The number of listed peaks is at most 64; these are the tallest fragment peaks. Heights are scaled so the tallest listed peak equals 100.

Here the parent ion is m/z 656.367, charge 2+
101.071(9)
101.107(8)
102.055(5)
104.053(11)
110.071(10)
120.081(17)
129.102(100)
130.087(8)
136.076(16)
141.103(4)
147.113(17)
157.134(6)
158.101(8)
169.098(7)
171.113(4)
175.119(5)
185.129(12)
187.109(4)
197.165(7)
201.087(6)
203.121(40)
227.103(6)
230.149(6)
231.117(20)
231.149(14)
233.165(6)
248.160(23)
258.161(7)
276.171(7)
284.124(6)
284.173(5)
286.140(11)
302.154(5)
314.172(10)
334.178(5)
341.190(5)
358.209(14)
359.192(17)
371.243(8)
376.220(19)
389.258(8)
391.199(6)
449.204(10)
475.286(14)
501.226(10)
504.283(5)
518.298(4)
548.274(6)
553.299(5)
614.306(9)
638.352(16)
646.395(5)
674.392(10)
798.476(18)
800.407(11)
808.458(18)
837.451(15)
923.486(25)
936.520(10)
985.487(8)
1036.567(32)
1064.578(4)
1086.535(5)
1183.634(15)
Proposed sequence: KFLDGIYVQTK (99%)
Theoretical neutral mass: 1310.7234 Da
Observed mass: 1310.719 Da
Residues whose order the peaks leave open: G5-I6
Fragment annotation: 129.102 -> y1-H2O+; 1036.567 -> y9+; 923.486 -> y8+; 248.160 -> y2+; 376.220 -> y3+; 808.458 -> y7+; 147.113 -> y1+; 359.192 -> y3-NH3+; 120.081 -> imm F; 136.076 -> imm Y; 638.352 -> y5+; 1183.634 -> y10+; 837.451 -> b7+; 358.209 -> y3-H2O+; 475.286 -> y4+; 286.140 -> LDG internal; 936.520 -> b8+; 449.204 -> DGIY internal; 674.392 -> b6+; 101.071 -> imm Q; 101.107 -> a1+; 371.243 -> b3-H2O+; 389.258 -> b3+; 130.087 -> y1-NH3+; 258.161 -> b2-H2O+; 276.171 -> b2+; 391.199 -> YVQ internal; 230.149 -> y2-H2O+; 334.178 -> GIY internal; 646.395 -> a6+; 504.283 -> b4+; 171.113 -> GI internal; 1064.578 -> b9+

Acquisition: Conditions of this sample: organism: Blastocrithidia nonstop; strain: p57; material: cells; extract: tryptic peptides (FASP). The proteins were cleaved with trypsin. Measured on LTQ Orbitrap Elite (HCD).